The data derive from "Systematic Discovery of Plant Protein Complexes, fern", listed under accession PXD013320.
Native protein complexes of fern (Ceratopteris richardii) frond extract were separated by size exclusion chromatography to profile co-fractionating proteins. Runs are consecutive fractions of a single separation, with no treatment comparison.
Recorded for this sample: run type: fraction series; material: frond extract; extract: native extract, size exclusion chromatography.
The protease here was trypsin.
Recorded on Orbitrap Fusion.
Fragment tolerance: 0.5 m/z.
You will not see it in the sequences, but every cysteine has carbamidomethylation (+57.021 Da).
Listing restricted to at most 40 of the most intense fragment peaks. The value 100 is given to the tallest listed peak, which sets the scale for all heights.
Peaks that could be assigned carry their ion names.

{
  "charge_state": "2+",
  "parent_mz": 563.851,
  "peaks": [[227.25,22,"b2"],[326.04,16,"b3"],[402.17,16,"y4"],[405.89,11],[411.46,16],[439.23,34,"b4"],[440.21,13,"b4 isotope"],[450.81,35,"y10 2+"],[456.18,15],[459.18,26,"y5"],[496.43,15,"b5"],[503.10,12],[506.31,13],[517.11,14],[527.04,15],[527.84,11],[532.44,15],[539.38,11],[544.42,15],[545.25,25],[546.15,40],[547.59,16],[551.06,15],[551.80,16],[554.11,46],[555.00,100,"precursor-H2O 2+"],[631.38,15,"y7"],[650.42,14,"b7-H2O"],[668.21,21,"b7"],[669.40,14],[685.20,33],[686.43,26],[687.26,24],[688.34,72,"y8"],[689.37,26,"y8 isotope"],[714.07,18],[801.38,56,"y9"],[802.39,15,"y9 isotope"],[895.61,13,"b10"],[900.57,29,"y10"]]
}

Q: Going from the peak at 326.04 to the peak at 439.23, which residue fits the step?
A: Between the peaks lies a gap of 113.19, matching leucine or isoleucine (L/I), for which the residue mass is 113.08.

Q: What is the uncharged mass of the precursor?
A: From (m/z − 1.00728) × 2 we get 1125.687 Da.

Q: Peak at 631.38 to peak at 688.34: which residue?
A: For a gap of 56.96, the match is glycine (G), with residue mass 57.02.

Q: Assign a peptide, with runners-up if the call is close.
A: ILVIGATGGLGR, almost certain

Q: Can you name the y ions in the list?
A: y4, y5, y7, y8, y9 and y10.

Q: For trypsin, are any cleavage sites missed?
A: Zero missed sites.

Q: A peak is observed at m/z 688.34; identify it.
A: Ion y8 is the peak at m/z 688.34: the last 8 residues (GATGGLGR), charge 1+.

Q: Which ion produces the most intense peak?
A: The ion precursor-H2O 2+ accounts for m/z 555.00: the whole peptide after loss of water.